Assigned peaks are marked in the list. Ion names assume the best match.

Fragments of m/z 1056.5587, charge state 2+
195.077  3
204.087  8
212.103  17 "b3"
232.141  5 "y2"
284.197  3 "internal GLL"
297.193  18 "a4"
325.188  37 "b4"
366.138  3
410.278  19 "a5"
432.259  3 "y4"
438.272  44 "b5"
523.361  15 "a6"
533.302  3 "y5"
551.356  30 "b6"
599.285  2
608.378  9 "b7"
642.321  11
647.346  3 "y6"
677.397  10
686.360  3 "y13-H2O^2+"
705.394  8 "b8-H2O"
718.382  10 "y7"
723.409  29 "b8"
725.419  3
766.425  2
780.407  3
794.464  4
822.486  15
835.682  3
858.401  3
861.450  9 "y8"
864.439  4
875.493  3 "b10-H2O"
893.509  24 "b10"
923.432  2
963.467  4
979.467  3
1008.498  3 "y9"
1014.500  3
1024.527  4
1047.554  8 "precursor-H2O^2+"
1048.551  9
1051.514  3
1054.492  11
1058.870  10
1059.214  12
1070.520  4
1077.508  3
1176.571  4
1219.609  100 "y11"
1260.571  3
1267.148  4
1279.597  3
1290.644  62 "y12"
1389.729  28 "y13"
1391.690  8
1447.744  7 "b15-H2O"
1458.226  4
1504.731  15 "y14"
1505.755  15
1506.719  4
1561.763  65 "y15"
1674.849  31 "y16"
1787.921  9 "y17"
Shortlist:
- PGGLLLGDVAPNFE[Methyl]ANTTVGR, probability 0.90
Mods: methylation on E14; Formula: C93H150N26O30; Calculated mass: 2111.1011 Da; Intensity explained: 77%; Bonds covered: 15 of 20; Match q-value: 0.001; Order not fixed by the main ion series: P1-G3, P11-N12, T18-V19, G20-R21

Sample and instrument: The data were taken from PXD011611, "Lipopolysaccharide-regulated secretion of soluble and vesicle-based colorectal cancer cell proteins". The biological source of the sample is Homo sapiens. The sample: health: colorectal cancer. Digestion enzyme: trypsin. How were the spectra acquired? On Q Exactive, using HCD.